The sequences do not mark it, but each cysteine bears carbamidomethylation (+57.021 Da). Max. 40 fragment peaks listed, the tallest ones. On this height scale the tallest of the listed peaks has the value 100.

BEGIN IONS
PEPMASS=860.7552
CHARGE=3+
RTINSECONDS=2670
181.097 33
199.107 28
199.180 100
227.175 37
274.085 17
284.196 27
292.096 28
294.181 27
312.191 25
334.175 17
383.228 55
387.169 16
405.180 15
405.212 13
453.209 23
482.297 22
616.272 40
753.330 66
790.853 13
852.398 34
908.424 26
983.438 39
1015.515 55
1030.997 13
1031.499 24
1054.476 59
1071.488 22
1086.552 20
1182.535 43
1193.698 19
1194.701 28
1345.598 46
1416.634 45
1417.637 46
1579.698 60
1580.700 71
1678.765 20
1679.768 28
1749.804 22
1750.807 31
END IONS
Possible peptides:
  HWEEALAAYYFIAPAEASSNLAR - 0.60
Observed mass: 2579.244 Da
What each peak is:
- b8, 908.424
- y10, 1015.515
- b9, 1071.488
- y11, 1086.552

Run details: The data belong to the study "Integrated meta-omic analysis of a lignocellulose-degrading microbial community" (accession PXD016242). The protease used was trypsin. Tandem mass spectra were obtained on Q Exactive by means of HCD fragmentation.